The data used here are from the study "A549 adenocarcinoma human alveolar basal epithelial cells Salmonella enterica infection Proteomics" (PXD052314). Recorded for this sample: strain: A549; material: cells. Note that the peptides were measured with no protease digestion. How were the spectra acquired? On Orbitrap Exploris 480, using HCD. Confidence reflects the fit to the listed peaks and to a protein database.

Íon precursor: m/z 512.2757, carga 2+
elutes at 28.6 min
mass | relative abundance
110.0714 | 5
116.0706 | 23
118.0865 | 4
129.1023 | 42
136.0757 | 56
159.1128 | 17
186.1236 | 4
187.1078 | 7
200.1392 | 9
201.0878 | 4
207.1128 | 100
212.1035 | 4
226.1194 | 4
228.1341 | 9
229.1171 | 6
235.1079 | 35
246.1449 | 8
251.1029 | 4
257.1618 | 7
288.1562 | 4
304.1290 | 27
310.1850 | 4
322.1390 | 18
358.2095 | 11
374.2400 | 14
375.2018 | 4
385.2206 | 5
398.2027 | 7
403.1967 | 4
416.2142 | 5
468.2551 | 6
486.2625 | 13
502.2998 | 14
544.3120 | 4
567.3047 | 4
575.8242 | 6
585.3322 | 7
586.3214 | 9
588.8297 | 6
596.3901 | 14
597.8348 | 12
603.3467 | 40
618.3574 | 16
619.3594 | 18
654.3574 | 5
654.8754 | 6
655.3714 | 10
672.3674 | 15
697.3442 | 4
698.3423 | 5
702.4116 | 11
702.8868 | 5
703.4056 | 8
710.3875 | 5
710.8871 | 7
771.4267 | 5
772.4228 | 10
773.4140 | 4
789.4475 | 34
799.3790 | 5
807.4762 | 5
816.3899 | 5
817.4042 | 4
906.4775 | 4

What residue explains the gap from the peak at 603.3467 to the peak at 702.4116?
For a gap of 99.0649, the match is valine (V), with residue mass 99.0684.

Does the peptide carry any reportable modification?
None to report.

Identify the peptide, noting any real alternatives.
AYSVTGAKQV
Assignment confidence: 0.99

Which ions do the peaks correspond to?
y_1	118.0865
y_2	246.1449
y_3	374.2400
y_5	502.2998
y_6	603.3467
y_7	702.4116
y_8	789.4475
b_2	235.1079
b_3	322.1390
b_9	906.4775
y_2-H2O	228.1341
y_2-NH3	229.1171
y_6-H2O	585.3322
y_6-NH3	586.3214
y_8-NH3	772.4228
b_3-H2O	304.1290
b_4-H2O	403.1967
a_2	207.1128
int SV-CO	159.1128
int SV	187.1078
int AK	200.1392
int YS	251.1029
int KQ	257.1618
int SVT	288.1562
int TGAK	358.2095
int GAKQ	385.2206
Y immonium	136.0757

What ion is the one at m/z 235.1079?
The peak at m/z 235.1079 is the ion b_2, which here means the first 2 residues (AY), charge 1+.

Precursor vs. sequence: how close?
The calculated m/z equals 512.2771; accordingly, the error equals -2.7 ppm.

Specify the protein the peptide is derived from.
Calpain-1 catalytic subunit (CAPN1, P07384, Homo sapiens), residues 273 to 282.